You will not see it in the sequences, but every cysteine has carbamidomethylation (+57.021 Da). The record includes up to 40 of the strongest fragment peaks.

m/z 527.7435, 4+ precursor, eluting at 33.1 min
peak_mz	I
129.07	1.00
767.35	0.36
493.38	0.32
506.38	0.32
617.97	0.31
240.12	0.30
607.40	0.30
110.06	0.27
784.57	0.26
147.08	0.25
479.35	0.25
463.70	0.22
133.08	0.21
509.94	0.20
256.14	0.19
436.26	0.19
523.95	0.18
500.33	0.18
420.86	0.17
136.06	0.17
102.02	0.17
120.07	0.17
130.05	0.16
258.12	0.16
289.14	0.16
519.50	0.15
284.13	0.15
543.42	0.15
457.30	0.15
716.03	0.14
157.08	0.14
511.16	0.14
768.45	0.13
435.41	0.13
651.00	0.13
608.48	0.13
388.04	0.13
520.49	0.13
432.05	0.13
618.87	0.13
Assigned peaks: 147.08: y1+ +K | 506.38: y4+ +ACK | 607.40: y5+ +T | 767.35: y6+ +C | 716.03: y11++ | 784.57: y12++ +H | 617.97: y14+++ +PW | 258.12: b2+ +EQ | 129.07: y1-H2O+ | 240.12: b2-H2O+ | 102.02: a1+ | 110.06: H immonium | 120.07: F immonium | 608.48: y5+ isotope | 768.45: y6+ isotope
Peptide call: EQPWHKECFVCTACKK (prob. 0.99)
Calculated mass: 2106.9438 Da
Error: +0.5 ppm
Matched intensity: 50%
Bonds covered: 7 of 15
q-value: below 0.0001
Source protein: Four and a half LIM domains protein 2 (Fhl2, O70433)
Position in protein: 178-193
Observed mass: 2106.945 Da

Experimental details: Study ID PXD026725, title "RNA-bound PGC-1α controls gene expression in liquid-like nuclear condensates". The sample derives from Mus musculus. The study asks how the C-terminal domain of the transcriptional coactivator PGC-1α binds RNA and assembles protein complexes in muscle cells. Recombinant His-tagged PGC-1α CTD was used to pull down interacting proteins from C2C12 myotube nuclear extracts, with or without RNase treatment, against no-bait controls; TMT proteomics was also performed. Enzymatic digestion was performed using trypsin. Fragment masses are of low resolution, good to about 0.5 m/z.